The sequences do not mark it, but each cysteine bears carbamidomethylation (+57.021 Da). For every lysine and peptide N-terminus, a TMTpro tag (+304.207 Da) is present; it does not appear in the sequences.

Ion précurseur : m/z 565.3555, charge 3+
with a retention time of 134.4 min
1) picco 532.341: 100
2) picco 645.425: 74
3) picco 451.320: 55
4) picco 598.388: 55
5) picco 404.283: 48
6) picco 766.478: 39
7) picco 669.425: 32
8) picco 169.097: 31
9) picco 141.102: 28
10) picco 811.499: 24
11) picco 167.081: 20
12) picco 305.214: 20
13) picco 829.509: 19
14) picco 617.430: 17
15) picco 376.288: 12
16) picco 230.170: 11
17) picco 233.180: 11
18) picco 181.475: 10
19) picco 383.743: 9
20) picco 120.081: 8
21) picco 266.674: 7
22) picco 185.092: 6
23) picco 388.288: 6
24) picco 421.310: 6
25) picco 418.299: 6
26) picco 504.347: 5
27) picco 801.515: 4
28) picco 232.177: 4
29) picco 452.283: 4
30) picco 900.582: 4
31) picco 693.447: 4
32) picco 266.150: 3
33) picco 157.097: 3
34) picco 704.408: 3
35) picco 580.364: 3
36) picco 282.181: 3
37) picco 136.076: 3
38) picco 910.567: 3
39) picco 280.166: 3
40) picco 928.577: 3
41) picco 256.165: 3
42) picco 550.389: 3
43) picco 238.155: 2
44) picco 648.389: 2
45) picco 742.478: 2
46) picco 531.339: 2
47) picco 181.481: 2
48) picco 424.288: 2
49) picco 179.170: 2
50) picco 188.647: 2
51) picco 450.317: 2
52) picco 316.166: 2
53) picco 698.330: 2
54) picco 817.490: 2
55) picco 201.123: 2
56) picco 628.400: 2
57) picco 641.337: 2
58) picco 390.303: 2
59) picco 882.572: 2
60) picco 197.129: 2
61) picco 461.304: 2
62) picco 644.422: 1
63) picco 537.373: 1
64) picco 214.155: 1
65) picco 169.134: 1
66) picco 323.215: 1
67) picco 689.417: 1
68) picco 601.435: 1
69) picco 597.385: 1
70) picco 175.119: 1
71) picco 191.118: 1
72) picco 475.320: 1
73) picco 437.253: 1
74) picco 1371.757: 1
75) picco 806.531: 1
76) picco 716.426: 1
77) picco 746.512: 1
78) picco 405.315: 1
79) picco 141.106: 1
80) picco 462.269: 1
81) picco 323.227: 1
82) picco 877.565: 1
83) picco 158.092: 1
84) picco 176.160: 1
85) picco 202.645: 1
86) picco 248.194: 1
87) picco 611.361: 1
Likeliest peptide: VQLPSVPAFK
Probability correct: 0.99
Modifications: only the fixed ones
Matched intensity: 81%
Backbone bonds with an ion: 9 of 9
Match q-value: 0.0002
Protein: Agrin (Agrn, A2ASQ1)
Order not fixed by the main ion series: none
Fragment matches:
532.341,b2+
645.425,b3+
451.320,y1+
598.388,y2+
404.283,b1+
766.478,y4+
669.425,y3+
169.097,internal PA
141.102,internal PA-CO
811.499,b5-H2O+
167.081,internal PS-H2O
305.214,whole tag
829.509,b5+
617.430,a3+
376.288,a1+
383.743,y4++
120.081,imm(F)
185.092,internal PS
504.347,a2+
801.515,a5+
900.582,a6+
157.097,internal PS-CO
910.567,b6-H2O+
928.577,b6+
742.478,b4+
316.166,internal PAF
628.400,b3-NH3+
197.129,internal VP
169.134,internal VP-CO

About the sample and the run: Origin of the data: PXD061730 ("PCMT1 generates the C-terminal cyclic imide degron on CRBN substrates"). The study's record names Homo sapiens and Mus musculus. The sample: run type: fraction series; material: hippocampus; tmt channels: wild type and Crbn knockout mice (4 each); fraction: 10. The digest was prepared with trypsin. Instrument used: Orbitrap Eclipse. Fragmentation used: HCD.